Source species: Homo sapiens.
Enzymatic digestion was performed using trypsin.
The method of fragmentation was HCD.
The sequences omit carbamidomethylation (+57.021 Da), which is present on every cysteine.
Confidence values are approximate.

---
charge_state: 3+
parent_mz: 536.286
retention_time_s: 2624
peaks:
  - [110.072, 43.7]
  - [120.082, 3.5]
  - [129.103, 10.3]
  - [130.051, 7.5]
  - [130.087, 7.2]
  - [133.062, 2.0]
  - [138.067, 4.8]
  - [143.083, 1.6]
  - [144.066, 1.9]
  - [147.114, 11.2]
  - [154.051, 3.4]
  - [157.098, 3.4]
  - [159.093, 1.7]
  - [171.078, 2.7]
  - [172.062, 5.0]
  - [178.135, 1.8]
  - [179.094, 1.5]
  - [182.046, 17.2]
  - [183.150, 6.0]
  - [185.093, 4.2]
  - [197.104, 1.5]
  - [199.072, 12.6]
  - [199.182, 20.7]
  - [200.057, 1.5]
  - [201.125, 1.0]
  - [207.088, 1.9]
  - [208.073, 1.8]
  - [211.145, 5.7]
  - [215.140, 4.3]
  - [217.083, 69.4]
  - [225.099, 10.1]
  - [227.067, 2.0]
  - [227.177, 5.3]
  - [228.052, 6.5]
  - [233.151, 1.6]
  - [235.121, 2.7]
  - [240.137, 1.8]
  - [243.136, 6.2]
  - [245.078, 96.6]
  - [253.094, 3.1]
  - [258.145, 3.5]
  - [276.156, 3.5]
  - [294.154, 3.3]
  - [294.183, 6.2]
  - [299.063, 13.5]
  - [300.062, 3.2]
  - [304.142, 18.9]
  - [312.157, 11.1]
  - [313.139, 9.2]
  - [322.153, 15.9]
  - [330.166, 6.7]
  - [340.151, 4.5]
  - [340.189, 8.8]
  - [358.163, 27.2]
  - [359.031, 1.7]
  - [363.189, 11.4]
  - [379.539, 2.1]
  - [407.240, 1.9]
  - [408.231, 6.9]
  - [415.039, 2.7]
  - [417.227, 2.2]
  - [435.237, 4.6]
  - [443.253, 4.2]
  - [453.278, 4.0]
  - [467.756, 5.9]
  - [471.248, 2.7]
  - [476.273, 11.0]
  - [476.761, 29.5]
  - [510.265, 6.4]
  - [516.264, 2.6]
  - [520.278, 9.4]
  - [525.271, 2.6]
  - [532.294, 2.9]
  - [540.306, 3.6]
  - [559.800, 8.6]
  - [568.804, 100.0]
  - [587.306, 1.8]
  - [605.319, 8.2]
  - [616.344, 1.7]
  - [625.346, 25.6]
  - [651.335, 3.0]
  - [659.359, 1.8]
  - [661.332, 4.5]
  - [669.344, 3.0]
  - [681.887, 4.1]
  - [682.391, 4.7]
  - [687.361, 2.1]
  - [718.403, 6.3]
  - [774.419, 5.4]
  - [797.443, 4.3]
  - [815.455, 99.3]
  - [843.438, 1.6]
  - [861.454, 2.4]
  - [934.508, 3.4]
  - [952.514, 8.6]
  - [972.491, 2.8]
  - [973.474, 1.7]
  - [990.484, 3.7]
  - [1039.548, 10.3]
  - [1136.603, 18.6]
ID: N(+0.98)ELLPSHPLELSEK
Confidence in the match: 0.99
Competing matches: none
Modifications: deamidation on N1; Chemical formula: C71H115N17O25; Calculated mass: 1605.8250 Da; From protein: Proteasome maturation protein (POMP, Q9Y244); Protein positions: 40-53; Species: Homo sapiens; Precursor neutral mass: 1605.836 Da; Residues whose order the peaks leave open: N1-E2
Fragment assignments:
110.07 imm. H
129.10 y1-H2O
130.09 y1-NH3
147.11 y1
157.10 internal-PS-CO
183.15 internal-LP-CO
185.09 internal-PS
197.10 internal-SH-CO
199.18 internal-LL-CO
201.13 internal-LS
207.09 internal-SH-H2O
211.15 internal-LP
215.14 internal-EL-CO
217.08 a2
225.10 internal-SH
227.07 b2-H2O
227.18 internal-LL
228.05 b2-NH3
235.12 internal-HP
243.14 internal-EL
245.08 b2
258.15 y2-H2O
276.16 y2
294.15 y5-H2O^2+
304.14 internal-PSH-H2O
322.15 internal-PSH
330.17 a3
340.15 b3-H2O
340.19 internal-PLE
358.16 b3
363.19 y3
408.23 y7^2+
435.24 internal-LPSH
443.25 a4
467.76 y8-H2O^2+
471.25 b4
476.27 y4
476.76 y8^2+
520.28 y9^2+
532.29 internal-PSHPL
540.31 internal-PLELS
559.80 y10-H2O^2+
568.80 y10^2+
587.31 y5-H2O
605.32 y5
616.34 y11-H2O^2+
625.35 y11^2+
661.33 internal-PSHPLE
669.34 internal-PLELSE
681.89 y12^2+
682.39 y12^2+ M+1
718.40 y6
797.44 y7-H2O
815.46 y7
934.51 y8-H2O
952.51 y8
1039.55 y9
1136.60 y10